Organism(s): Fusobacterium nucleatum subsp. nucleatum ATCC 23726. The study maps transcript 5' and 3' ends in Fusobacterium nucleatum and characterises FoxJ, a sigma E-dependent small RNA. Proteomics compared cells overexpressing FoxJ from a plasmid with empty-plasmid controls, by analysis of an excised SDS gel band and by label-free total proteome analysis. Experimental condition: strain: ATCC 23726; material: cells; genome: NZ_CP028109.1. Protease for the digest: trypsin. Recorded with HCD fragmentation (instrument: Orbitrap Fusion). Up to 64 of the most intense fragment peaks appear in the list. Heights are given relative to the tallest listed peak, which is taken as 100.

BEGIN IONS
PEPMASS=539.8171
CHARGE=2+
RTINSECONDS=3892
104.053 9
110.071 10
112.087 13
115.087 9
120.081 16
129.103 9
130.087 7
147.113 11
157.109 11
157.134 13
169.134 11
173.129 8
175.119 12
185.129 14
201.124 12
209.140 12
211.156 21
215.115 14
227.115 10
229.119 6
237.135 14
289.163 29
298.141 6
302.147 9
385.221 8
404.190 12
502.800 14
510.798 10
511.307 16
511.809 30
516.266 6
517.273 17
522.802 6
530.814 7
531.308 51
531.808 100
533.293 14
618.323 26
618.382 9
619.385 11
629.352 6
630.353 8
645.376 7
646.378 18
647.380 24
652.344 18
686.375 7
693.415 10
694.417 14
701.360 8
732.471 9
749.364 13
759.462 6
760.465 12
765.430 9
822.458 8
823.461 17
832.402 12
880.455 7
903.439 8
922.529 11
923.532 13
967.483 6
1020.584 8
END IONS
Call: RIYITE(+57.02)VK, favoured, 75%
Assignments: 147.113 -> y1 +K, 533.293 -> y4 +TE(+57.02)V, 646.378 -> y5 +I, 922.529 -> y7 +IY, 129.103 -> y1-H2O, 130.087 -> y1-NH3, 516.266 -> y4-NH3, 629.352 -> y5-NH3, 530.814 -> p-H2O++, 531.308 -> p-NH3++, 112.087 -> imm. R-NH3